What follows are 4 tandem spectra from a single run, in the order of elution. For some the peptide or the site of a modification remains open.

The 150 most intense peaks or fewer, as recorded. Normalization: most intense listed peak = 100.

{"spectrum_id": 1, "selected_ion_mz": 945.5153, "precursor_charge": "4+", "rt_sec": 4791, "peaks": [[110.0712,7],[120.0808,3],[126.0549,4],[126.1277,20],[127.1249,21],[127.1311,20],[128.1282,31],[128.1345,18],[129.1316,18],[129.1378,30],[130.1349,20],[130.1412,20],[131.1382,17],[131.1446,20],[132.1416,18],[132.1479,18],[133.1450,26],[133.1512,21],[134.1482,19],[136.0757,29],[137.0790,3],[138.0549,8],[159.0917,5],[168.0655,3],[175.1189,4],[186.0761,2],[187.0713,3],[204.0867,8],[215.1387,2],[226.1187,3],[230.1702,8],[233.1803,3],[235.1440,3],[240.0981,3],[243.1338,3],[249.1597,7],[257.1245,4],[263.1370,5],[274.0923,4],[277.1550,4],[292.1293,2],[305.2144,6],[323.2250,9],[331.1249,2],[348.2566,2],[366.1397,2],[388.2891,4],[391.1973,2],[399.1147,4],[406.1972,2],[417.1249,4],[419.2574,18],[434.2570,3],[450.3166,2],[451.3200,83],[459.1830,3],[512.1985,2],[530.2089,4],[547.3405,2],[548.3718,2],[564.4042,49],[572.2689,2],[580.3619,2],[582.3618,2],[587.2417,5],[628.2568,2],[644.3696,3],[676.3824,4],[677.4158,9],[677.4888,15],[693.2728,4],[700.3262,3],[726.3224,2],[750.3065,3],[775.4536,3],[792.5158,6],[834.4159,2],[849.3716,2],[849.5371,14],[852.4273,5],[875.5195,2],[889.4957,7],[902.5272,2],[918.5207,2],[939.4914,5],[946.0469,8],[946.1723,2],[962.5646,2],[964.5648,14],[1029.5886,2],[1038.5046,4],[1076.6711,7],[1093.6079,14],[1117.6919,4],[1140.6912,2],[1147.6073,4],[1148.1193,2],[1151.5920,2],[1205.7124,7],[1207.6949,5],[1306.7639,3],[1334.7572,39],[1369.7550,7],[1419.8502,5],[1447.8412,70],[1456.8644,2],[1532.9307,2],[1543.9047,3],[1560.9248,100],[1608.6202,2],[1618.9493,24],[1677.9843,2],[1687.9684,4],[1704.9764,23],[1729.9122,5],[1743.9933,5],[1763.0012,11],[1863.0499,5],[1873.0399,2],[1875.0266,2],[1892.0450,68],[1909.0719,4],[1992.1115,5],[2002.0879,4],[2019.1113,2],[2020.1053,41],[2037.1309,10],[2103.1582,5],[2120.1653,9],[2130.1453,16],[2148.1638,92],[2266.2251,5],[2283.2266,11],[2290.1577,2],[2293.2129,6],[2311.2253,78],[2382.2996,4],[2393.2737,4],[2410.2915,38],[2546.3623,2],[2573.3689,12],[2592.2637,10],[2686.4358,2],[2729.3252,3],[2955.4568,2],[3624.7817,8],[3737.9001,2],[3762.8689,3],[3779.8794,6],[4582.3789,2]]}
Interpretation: (+304.21)-NPQK(+304.21)EEIIGSGEQQYVYIEDGDLIK(+304.21) picked at isotope +1
Est. probability: 98%
PTMs: a TMTpro tag on the N-terminus, a TMTpro tag on K4 and a TMTpro tag on K25; Chemical formula: C150[13C]21H272N34[15N]6O54; Precursor neutral mass: 3778.032 Da (M+1 peak)
Fragment ions:
126.1277 reporter
127.1249 reporter
127.1311 reporter
128.1282 reporter
128.1345 reporter
129.1316 reporter
129.1378 reporter
130.1349 reporter
130.1412 reporter
131.1382 reporter
131.1446 reporter
132.1416 reporter
132.1479 reporter
133.1450 reporter
133.1512 reporter
134.1482 reporter
136.0757 immonium Y
137.0790 immonium Y isotope
187.0713 internal GE
215.1387 internal EI-CO
226.1187 internal PQ
235.1440 internal YV-CO
243.1338 internal EI
249.1597 internal YI-CO
257.1245 internal QQ
263.1370 internal YV
277.1550 internal YI
292.1293 internal QY
305.2144 tag ion
331.1249 internal GSGE
391.1973 internal QYV
406.1972 internal YIE
417.1249 internal EDGD
419.2574 b1
451.3200 y1
564.4042 y2
644.3696 b3
676.3824 y9-H2O 2+
677.4888 y3
792.5158 y4
849.5371 y5
964.5648 y6
1029.5886 internal PQK(+304.21)EEI
1076.6711 b4
1093.6079 y7
1205.7124 b5
1306.7639 a6
1334.7572 b6
1369.7550 y9
1419.8502 a7
1447.8412 b7
1532.9307 a8
1543.9047 b8-NH3
1560.9248 b8
1704.9764 b10
1743.9933 b11-H2O
1873.0399 b12-H2O
2002.0879 b13-NH3
2019.1113 b13
2020.1053 b13 isotope
2130.1453 b14-NH3
2293.2129 b15-NH3

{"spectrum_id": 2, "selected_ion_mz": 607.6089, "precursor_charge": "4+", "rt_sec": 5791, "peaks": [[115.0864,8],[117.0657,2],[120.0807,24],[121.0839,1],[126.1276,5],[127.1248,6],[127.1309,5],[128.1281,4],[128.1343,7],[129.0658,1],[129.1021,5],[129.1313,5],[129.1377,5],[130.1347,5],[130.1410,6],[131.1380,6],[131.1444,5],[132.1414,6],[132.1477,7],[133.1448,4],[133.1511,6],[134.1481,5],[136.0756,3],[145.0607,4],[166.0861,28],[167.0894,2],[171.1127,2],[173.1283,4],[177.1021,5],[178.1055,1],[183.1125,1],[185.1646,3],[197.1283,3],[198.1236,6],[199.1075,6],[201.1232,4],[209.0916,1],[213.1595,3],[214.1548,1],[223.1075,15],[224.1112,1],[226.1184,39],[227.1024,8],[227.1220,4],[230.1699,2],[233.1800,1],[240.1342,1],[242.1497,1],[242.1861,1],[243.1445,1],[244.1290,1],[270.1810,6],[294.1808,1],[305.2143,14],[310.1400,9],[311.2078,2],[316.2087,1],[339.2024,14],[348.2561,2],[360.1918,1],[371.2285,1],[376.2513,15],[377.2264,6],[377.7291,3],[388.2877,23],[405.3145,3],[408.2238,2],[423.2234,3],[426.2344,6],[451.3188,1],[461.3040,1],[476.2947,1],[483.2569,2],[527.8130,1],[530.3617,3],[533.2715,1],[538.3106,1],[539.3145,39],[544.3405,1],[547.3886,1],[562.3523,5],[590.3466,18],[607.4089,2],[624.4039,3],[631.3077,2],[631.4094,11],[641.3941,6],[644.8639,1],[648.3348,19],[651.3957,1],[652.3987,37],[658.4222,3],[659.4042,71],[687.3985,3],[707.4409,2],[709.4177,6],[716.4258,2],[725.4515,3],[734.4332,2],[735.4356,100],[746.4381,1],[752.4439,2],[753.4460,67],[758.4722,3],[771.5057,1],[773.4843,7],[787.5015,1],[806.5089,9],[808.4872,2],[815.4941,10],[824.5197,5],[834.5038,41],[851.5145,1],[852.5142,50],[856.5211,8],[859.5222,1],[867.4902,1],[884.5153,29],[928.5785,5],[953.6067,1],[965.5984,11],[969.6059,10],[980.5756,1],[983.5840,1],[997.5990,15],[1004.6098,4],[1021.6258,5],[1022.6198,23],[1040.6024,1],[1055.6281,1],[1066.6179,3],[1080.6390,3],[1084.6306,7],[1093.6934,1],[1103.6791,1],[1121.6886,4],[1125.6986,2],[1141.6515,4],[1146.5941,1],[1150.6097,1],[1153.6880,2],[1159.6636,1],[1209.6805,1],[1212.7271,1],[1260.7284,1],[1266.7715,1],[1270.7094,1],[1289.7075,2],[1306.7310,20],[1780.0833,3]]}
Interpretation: (+304.21)-AYLTVLGVPEK(+304.21)PQISGF
Est. probability: 99%
PTMs: a TMTpro tag on the N-terminus and a TMTpro tag on K11; Chemical formula: C102[13C]14H185N21[15N]4O30; Error: -0.2 ppm; Precursor neutral mass: 2426.406 Da
Fragment ions:
117.0657 internal SG-CO
120.0807 immonium F
121.0839 immonium F isotope
126.1276 reporter
127.1248 reporter
127.1309 reporter
128.1281 reporter
128.1343 reporter
129.1313 reporter
129.1377 reporter
130.1347 reporter
130.1410 reporter
131.1380 reporter
131.1444 reporter
132.1414 reporter
132.1477 reporter
133.1448 reporter
133.1511 reporter
134.1481 reporter
136.0756 immonium Y
145.0607 internal SG
166.0861 y1
167.0894 y1 isotope
171.1127 internal LG
173.1283 internal TV-CO
183.1125 internal TV-H2O
185.1646 internal VL-CO
197.1283 internal VP
198.1236 internal PQ-CO
199.1075 internal PE-CO
201.1232 internal TV
209.0916 internal PE-H2O
213.1595 internal VL
214.1548 internal QI-CO
223.1075 y2
224.1112 y2 isotope
226.1184 internal PQ
227.1024 internal PE
227.1220 internal PQ isotope
242.1497 internal QI
270.1810 internal VLG
305.2143 tag ion
310.1400 y3
339.2024 internal PQI
348.2561 a1
371.2285 internal TVLG
376.2513 b1
423.2234 y4
426.2344 internal PQIS
483.2569 internal PQISG
530.3617 internal K(+304.21)P
533.2715 y5-H2O
539.3145 b2
544.3405 internal EK(+304.21)-H2O
562.3523 internal EK(+304.21)
624.4039 a3
631.3077 y6-NH3
641.3941 internal PEK(+304.21)-H2O
644.8639 y9-H2O 2+
648.3348 y6
652.3987 b3
658.4222 internal K(+304.21)PQ
659.4042 internal PEK(+304.21)
725.4515 a4
735.4356 b4-H2O
753.4460 b4
758.4722 internal VPEK(+304.21)
771.5057 internal K(+304.21)PQI
824.5197 a5
834.5038 b5-H2O
852.5142 b5
884.5153 internal PEK(+304.21)PQ
965.5984 b6
997.5990 internal PEK(+304.21)PQI
1004.6098 b7-H2O
1022.6198 b7
1080.6390 y7
1093.6934 a8
1103.6791 b8-H2O
1121.6886 b8
1209.6805 y8
1289.7075 y9-NH3
1306.7310 y9
1780.0833 b11

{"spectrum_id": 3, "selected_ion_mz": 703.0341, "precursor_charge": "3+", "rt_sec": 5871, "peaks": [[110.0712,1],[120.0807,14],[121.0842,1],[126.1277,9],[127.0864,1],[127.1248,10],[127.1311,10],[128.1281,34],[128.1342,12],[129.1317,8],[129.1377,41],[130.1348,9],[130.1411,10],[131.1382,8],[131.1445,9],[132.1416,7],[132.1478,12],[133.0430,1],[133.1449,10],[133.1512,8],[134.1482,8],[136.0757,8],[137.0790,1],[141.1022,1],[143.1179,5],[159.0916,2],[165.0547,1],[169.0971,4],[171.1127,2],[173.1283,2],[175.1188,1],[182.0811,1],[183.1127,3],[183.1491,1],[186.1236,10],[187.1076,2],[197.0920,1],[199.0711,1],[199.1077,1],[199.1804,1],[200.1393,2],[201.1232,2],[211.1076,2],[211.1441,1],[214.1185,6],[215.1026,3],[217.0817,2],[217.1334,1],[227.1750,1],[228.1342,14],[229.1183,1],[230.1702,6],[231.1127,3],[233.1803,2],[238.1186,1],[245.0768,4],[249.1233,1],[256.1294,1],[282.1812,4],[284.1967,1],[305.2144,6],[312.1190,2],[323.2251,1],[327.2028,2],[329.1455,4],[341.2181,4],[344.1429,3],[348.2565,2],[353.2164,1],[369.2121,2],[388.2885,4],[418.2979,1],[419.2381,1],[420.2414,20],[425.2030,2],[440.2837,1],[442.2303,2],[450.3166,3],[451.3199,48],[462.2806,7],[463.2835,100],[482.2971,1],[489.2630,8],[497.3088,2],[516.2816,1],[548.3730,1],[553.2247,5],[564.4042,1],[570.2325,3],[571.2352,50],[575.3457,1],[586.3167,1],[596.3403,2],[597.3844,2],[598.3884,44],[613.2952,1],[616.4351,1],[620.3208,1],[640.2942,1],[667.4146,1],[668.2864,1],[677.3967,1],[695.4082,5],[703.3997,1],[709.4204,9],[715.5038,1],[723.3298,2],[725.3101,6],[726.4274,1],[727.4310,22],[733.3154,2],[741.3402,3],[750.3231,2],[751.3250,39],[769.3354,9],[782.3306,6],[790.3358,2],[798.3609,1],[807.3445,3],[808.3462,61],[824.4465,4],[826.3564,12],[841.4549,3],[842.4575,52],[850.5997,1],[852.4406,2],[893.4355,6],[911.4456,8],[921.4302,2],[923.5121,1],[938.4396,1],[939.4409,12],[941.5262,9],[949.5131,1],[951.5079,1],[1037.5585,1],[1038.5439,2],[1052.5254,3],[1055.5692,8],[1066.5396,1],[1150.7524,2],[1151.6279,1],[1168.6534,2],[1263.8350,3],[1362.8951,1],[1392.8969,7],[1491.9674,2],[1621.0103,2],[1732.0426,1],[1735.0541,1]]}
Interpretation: (+304.21)-DC(+47.98)PTGILNVDEFK(+304.21)
Est. probability: 90%
PTMs: a TMTpro tag on the N-terminus, trioxidation on C2 and a TMTpro tag on K13; Chemical formula: C79[13C]14H149N17[15N]4O31S; Error: +0.2 ppm; Precursor neutral mass: 2106.080 Da
Fragment ions:
120.0807 immonium F
121.0842 immonium F isotope
126.1277 reporter
127.1248 reporter
127.1311 reporter
128.1281 reporter
128.1342 reporter
129.1317 reporter
129.1377 reporter
130.1348 reporter
130.1411 reporter
131.1382 reporter
131.1445 reporter
132.1416 reporter
132.1478 reporter
133.1449 reporter
133.1512 reporter
134.1482 reporter
143.1179 internal GI-CO
171.1127 internal GI
186.1236 internal NV-CO
187.1076 internal VD-CO
199.1077 internal PT
199.1804 internal IL-CO
200.1393 internal LN-CO
214.1185 internal NV
215.1026 internal VD
217.0817 internal DE-CO
227.1750 internal IL
228.1342 internal LN
238.1186 internal PTG-H2O
245.0768 internal DE
256.1294 internal PTG
284.1967 internal GIL
305.2144 tag ion
327.2028 internal LNV
329.1455 internal NVD
341.2181 internal ILN
344.1429 internal VDE
369.2121 internal PTGI
420.2414 b1
440.2837 internal ILNV
442.2303 internal LNVD
451.3199 y1
482.2971 internal PTGIL
553.2247 b2-H2O
571.2352 b2
596.3403 internal PTGILN
598.3884 y2
640.2942 a3
668.2864 b3
709.4204 y3-H2O
727.4310 y3
741.3402 a4
751.3250 b4-H2O
769.3354 b4
798.3609 a5
808.3462 b5-H2O
824.4465 y4-H2O
826.3564 b5
842.4575 y4
911.4456 a6
921.4302 b6-H2O
923.5121 y5-H2O
939.4409 b6
941.5262 y5
1037.5585 y6-H2O
1038.5439 y6-NH3
1052.5254 b7
1055.5692 y6
1151.6279 y7-NH3
1168.6534 y7

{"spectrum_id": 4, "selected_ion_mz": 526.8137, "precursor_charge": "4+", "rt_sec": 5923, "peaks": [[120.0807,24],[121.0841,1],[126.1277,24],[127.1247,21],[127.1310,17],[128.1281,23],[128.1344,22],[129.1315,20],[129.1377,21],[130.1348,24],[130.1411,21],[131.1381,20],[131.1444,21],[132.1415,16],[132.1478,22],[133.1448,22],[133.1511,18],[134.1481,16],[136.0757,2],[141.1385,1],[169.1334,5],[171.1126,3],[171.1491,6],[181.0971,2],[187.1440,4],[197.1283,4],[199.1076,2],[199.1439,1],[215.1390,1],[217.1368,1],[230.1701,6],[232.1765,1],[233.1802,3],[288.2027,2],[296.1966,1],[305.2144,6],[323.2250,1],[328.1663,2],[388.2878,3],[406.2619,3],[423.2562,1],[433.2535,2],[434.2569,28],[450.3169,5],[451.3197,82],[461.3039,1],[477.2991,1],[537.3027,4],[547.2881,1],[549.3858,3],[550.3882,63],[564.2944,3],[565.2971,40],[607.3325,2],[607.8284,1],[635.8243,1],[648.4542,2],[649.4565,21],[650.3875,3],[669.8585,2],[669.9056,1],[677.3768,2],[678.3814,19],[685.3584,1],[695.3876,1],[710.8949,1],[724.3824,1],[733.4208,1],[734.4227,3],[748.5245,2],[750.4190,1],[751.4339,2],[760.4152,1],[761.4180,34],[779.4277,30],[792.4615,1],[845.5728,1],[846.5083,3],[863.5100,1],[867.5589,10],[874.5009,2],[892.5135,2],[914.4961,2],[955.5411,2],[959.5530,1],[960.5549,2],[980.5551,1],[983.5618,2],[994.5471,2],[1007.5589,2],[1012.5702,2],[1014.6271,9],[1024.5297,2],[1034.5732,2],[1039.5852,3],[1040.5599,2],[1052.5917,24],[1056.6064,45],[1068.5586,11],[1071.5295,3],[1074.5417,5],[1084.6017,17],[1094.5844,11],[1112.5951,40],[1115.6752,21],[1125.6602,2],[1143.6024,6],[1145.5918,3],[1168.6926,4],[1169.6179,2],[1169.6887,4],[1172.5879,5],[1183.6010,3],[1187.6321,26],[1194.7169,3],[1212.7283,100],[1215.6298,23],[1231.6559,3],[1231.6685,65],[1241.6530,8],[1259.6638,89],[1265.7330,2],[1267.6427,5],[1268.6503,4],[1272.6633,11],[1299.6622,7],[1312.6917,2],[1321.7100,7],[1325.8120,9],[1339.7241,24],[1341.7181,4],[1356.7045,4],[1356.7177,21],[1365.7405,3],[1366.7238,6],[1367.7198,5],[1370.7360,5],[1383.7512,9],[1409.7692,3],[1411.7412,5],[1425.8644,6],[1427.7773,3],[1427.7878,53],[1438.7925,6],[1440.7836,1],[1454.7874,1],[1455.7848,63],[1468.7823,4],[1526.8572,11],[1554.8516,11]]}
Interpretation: none found
Precursor neutral mass: 2103.226 Da

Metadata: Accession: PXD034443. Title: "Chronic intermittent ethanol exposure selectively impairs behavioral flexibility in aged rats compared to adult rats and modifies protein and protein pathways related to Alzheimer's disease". This sample is of Rattus norvegicus origin. Conditions of this sample: material: hippocampus; time: young adult (8 weeks old at start); tmt mix: ethanol gavage and water gavage rats; fraction: 19. Proteins were subjected to digestion with trypsin. Note that the instrument was Q Exactive HF.